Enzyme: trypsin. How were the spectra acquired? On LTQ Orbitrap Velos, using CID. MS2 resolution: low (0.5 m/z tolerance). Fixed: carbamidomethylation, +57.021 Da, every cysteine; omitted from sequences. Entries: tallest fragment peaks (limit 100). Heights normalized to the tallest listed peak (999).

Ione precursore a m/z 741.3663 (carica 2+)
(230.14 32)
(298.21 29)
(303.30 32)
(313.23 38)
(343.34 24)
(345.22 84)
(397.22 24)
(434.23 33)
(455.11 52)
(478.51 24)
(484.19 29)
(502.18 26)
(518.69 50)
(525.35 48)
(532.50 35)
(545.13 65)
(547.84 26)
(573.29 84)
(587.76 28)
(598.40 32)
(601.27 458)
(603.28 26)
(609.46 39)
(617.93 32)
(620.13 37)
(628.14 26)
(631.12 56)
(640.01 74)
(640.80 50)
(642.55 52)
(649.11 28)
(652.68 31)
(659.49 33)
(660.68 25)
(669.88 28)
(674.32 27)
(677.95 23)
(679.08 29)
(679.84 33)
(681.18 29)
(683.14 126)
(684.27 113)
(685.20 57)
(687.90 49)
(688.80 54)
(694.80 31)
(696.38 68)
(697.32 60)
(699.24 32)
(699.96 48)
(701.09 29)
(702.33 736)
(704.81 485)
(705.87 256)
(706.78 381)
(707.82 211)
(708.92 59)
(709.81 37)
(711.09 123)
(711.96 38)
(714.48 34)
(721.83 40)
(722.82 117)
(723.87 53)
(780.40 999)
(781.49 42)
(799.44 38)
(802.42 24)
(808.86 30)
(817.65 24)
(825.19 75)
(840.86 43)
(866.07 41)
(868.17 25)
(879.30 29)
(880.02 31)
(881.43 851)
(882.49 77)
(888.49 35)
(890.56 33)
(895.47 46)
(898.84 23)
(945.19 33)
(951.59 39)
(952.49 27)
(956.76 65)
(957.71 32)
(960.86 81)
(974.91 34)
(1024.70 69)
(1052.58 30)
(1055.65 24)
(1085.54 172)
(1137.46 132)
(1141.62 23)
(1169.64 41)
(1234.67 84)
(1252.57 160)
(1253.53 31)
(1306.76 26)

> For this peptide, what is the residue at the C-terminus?
The residue is asparagine (N).

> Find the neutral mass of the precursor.
1480.718 Da, from (m/z − 1.00728) × 2.

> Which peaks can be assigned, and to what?
230.14 -> y2 +PN; 345.22 -> y3 +D; 683.14 -> y6 +PQL; 780.40 -> y7 +P; 881.43 -> y8 +T; 1085.54 -> y10 +GF; 298.21 -> b3 +EAP; 397.22 -> b4 +V; 601.27 -> b6 +GF; 702.33 -> b7 +T; 799.44 -> b8 +P; 1137.46 -> b11 +PQL; 1252.57 -> b12 +D; 1234.67 -> b12-H2O; 573.29 -> a6; 882.49 -> y8 M+1; 1253.53 -> b12 M+1

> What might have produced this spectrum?
EAPVGFTPPQLDPN
Match confidence: 0.99

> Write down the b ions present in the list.
b3, b4, b6, b7, b8, b11 and b12.

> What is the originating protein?
Photosystem I reaction center subunit II-1, chloroplastic (psaD1, Q9S7H1), residues 62 to 75 (other genes whose proteins hold it: 2).

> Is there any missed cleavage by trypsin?
None were missed.